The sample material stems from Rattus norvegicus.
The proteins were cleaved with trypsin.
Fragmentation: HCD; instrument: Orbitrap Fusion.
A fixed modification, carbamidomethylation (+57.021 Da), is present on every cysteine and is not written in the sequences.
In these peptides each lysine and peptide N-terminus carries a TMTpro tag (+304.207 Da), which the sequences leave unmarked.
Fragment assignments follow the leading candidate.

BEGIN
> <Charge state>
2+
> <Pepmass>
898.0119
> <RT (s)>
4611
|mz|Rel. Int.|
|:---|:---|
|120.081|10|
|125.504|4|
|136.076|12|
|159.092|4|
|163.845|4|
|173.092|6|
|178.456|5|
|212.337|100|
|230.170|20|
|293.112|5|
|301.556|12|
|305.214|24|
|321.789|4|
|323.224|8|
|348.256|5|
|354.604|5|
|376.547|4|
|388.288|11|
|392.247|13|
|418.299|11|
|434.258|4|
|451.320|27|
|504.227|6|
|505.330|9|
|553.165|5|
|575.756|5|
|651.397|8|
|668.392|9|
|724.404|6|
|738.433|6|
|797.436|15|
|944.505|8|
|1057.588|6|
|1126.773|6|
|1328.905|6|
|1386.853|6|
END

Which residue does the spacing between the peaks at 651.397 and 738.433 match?
Spacing 87.036 -> serine (S), residue mass 87.032.

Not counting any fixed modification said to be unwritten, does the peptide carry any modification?
No, none.

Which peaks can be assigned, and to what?
y1 451.320
tag ion 305.214
b4 797.436
b1 392.247
immonium Y 136.076
immonium F 120.081
b2 505.330
b3 668.392
y3 651.397
b5 944.505
y4 738.433
b6 1057.588

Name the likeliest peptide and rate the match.
SIYEFLSAEK
Certainty: 99%

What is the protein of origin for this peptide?
Sacsin (Sacs, D4A1D3), residues 3785 to 3794.

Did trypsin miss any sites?
No missed sites.

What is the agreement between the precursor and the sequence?
The error is +1.8 ppm relative to the theoretical m/z of 898.0103.